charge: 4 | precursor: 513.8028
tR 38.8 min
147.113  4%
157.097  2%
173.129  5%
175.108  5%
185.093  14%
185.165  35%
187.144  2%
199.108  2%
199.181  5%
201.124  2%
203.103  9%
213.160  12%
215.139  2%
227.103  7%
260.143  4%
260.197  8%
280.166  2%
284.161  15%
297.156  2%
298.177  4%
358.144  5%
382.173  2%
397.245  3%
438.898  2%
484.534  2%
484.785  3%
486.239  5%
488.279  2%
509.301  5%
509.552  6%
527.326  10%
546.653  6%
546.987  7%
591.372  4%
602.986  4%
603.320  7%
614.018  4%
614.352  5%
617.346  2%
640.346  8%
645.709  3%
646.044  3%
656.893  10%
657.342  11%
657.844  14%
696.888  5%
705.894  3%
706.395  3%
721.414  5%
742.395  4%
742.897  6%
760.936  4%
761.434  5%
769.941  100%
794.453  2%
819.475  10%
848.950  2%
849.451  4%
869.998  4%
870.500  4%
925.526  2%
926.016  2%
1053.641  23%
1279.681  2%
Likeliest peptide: VLTTVPEMKPQGLRIEIK, 0.99
Chemical formula: C92H162N24O26S | Calculated monoisotopic mass: 2051.1813 Da | Precursor mass error: +0.4 ppm | Explained intensity: 74% | Bond coverage: 10 of 17 | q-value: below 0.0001 | Organism: Homo sapiens | Measured neutral mass: 2051.182 Da | Order not fixed by the main ion series: V1-L2, P10-E16
What each peak is: y1 at 147.113 | internal TV-CO at 173.129 | internal TT-CO at 175.108 | internal TT-H2O at 185.093 | a2 at 185.165 | internal LT-CO at 187.144 | internal PE-CO at 199.108 | internal TV at 201.124 | internal TT at 203.103 | b2 at 213.160 | internal LT at 215.139 | internal PE at 227.103 | internal MK at 260.143 | y2 at 260.197 | internal TVP-H2O at 280.166 | internal TVP at 298.177 | internal PEM at 358.144 | b4-H2O at 397.245 | internal PEMK at 486.239 | p-H2O++++ at 509.301 | p-NH3++++ at 509.552 | y9++ at 527.326 | y14+++ at 546.653 | y14+++ 13C at 546.987 | y10++ at 591.372 | y16+++ at 614.018 | y16+++ 13C at 614.352 | y11++ at 656.893 | y12++ at 721.414 | y13-H2O++ at 760.936 | y13-NH3++ at 761.434 | y13++ at 769.941 | y14++ at 819.475 | y15++ at 869.998 | y15++ 13C at 870.500 | y9 at 1053.641

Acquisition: Species listed for the study: Homo sapiens and Mus musculus. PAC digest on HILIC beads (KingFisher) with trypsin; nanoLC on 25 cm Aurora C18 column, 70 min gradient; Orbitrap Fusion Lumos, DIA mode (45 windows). Sample details: genotype: JMJD5 catalytically dead mutant. The protease here was trypsin. Recorded with HCD fragmentation (instrument: Orbitrap Fusion Lumos).